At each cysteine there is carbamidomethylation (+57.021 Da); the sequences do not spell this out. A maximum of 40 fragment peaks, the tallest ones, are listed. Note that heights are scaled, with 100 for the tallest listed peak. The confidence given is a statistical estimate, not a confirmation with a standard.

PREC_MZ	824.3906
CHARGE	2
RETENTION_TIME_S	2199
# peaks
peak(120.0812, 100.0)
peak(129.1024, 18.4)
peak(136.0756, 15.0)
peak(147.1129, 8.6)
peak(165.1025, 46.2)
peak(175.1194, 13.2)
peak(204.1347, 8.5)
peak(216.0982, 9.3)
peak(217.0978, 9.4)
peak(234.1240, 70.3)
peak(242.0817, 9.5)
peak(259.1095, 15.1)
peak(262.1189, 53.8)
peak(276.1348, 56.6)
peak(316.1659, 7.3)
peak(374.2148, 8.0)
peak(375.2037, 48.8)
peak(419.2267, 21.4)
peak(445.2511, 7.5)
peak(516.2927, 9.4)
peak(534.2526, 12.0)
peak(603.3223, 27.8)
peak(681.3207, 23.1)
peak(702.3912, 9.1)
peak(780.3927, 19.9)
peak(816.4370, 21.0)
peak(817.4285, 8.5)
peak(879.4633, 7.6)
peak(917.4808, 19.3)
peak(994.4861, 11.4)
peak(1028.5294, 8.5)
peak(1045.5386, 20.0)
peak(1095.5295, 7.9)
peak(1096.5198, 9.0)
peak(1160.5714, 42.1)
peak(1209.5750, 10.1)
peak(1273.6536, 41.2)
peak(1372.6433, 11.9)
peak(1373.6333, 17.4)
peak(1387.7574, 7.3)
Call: FQYNTDVVFDSQGK
Probability: 0.99
Mods: none
Elemental formula: C74H106N18O25
Share of listed intensity explained: 41%
Bond coverage: 11 of 13
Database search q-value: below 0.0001
Organism: Mus musculus
Measured neutral mass: 1646.767 Da
Peak annotations: 147.1129 is y1+, 204.1347 is y2+, 419.2267 is y4+, 534.2526 is y5+, 681.3207 is y6+, 780.3927 is y7+, 879.4633 is y8+, 994.4861 is y9+, 1095.5295 is y10+, 1209.5750 is y11+, 1372.6433 is y12+, 276.1348 is b2+, 129.1024 is y1-H2O+, 259.1095 is b2-NH3+, 1096.5198 is b9-H2O+, 120.0812 is F immonium, 136.0756 is Y immonium

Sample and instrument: Species: Mus musculus. Experimental condition: strain: GAN-KP gastric cancer cells; material: extracellular vesicles from conditioned medium. Proteins were digested with trypsin. Tandem mass spectra were obtained on Q Exactive.